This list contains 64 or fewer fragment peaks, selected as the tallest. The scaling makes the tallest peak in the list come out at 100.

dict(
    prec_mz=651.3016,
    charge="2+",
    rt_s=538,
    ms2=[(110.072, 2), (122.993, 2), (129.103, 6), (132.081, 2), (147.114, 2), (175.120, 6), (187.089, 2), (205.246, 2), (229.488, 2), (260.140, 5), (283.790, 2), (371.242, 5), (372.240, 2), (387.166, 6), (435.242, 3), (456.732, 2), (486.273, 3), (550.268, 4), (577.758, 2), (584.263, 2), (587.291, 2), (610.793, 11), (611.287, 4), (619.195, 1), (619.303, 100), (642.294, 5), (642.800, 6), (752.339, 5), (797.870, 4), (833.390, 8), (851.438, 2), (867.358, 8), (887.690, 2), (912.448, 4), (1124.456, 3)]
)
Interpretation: RDDLHDDLM[+15.9949]R, probability 90%
Chemical formula: C51H84N18O20S | Explained intensity: 68% | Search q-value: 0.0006 | Protein match: UTP--glucose-1-phosphate uridylyltransferase (DEACI_0267, A0A8S0WVJ6) | Order not fixed by the main ion series: R1-D3, L4-D6, L8-M9
Assignments: {"175.120": "y1 +R", "435.242": "y3 +LM[+15.9949]", "550.268": "y4 +D", "387.166": "b3 +RDD", "752.339": "b6 +LHD", "867.358": "b7 +D", "371.242": "y3-CH4SO", "486.273": "y4-CH4SO", "851.438": "y7-CH4SO", "619.303": "b5-H2O", "642.294": "p-H2O++", "110.072": "imm H", "642.800": "p-H2O++ isotope"}

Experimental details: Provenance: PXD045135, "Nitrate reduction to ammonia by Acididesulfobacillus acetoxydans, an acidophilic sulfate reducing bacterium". The sample was sourced from Acididesulfobacillus acetoxydans. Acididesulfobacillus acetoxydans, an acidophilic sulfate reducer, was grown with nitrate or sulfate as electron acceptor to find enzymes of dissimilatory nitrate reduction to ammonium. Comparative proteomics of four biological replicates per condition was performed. Recorded for this sample: strain: DSM 29876; material: cells; medium: anoxic basal medium with glycerol and yeast extract; time: mid-exponential phase; treatment: nitrate as electron acceptor (20 mM nitrate). The proteins were cleaved with trypsin. Instrument: Orbitrap Exploris 480, HCD.